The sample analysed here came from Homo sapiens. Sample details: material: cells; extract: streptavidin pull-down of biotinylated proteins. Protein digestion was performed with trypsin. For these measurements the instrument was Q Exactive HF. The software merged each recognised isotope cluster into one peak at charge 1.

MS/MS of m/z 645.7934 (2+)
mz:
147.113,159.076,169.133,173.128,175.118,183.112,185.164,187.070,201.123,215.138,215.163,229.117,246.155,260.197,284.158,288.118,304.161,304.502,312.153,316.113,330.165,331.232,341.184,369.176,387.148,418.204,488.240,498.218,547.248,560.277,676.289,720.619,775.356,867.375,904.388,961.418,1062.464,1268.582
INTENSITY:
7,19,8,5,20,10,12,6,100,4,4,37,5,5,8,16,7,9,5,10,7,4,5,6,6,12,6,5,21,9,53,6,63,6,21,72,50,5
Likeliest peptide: DLTGEVEENER
Est. probability: 0.99
Modified residues: none
Molecular formula: C51H83N15O24
Calculated monoisotopic mass: 1289.5735 Da
Precursor mass error: -1.0 ppm
Matched intensity: 77%
Cleavages seen: 8 of 10
Protein match: Synergin gamma (SYNRG, Q9UMZ2)
Location: 1116-1126
Stretches of unproven order: D1-L2, G4-E5
Matched peaks:
| m/z | ion |
|---|---|
| 201.12 | a2 |
| 961.42 | y8 |
| 775.36 | y6 |
| 676.29 | y5 |
| 1062.46 | y9 |
| 229.12 | b2 |
| 547.25 | y4 |
| 175.12 | y1 |
| 159.08 | int TG |
| 288.12 | int TGE |
| 418.20 | y3 |
| 330.17 | b3 |
| 304.16 | y2 |
| 369.18 | b4-H2O |
| 187.07 | int GE |
| 312.15 | b3-H2O |
| 498.22 | b5-H2O |
| 215.14 | int LT |